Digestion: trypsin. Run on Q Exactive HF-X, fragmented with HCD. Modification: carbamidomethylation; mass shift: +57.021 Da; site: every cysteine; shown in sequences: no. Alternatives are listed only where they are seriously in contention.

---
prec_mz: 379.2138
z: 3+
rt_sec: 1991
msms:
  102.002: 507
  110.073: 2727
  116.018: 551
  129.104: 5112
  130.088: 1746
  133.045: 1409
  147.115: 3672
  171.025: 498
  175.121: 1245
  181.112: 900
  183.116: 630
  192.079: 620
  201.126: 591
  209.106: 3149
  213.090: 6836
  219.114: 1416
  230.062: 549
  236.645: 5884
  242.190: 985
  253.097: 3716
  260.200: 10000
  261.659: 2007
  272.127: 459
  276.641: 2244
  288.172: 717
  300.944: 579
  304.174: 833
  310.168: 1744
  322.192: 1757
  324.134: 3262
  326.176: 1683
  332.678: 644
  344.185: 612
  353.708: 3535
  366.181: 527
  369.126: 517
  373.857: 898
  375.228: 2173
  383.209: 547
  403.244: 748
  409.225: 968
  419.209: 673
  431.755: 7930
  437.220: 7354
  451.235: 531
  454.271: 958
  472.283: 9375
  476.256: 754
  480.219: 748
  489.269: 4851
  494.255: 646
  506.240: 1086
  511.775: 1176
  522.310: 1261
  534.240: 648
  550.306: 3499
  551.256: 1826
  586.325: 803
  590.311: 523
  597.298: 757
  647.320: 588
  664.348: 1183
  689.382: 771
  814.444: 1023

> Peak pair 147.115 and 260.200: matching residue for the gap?
Subtraction gives 113.085, which matches the residue mass of leucine or isoleucine (L/I) (113.084).

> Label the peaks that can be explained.
147.12 y1 +K, 260.20 y2 +L, 375.23 y3 +D, 472.28 y4 +P, 236.65 y4²⁺, 586.33 y5 +N, 814.44 y7 +DL, 476.26 y8²⁺ +H, 511.78 y9²⁺ +A, 322.19 b3 +IAH, 437.22 b4 +D, 219.11 b4²⁺, 550.31 b5 +L, 664.35 b6 +N, 332.68 b6²⁺, 129.10 y1-H2O, 130.09 y1-NH3, 242.19 y2-H2O, 454.27 y4-H2O, 419.21 b4-H2O, 647.32 b6-NH3, 409.23 a4, 522.31 a5, 181.11 AH-CO internal, 209.11 AH internal, 213.09 PD internal, 253.10 HD internal, 324.13 AHD internal, 326.18 PDL internal, 366.18 HDL internal, 110.07 imm. H

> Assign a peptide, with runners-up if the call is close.
IAHDLNPDLK (confidence 0.99)

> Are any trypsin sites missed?
No missed cleavages.

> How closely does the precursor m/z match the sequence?
With a calculated m/z of 379.2084, the error comes to +14.3 ppm.

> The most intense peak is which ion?
For m/z 260.200, the assignment is y2: the last 2 residues (LK), charge 1+.